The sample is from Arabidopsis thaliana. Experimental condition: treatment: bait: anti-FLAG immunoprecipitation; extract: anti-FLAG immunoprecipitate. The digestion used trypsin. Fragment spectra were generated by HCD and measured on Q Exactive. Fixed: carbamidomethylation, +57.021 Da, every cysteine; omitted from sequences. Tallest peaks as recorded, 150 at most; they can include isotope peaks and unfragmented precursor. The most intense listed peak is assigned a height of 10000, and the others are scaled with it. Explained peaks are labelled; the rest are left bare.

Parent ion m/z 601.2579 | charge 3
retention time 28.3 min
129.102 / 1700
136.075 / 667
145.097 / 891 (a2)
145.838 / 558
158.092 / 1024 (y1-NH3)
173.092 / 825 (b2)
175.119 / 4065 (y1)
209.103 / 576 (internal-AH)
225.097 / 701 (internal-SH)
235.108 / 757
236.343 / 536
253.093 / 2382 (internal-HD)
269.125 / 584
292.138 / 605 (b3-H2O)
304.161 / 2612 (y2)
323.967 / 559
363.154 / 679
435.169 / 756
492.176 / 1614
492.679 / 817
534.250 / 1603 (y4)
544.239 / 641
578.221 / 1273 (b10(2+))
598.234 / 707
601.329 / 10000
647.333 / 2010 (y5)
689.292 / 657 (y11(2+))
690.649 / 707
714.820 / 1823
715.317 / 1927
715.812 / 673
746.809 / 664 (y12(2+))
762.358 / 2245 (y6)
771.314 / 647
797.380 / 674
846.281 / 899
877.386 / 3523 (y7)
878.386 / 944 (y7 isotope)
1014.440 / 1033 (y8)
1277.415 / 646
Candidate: TAHDFESHDDITEER
P(correct): 0.99
Modified residues: none | Molecular formula: C74H108N22O31 | Error: -1.8 ppm | Cleavages seen: 10 of 14 | Peptide ends: one end was not made by the enzyme | Residues whose order the peaks leave open: T1-A2, F5-S7, T12-E13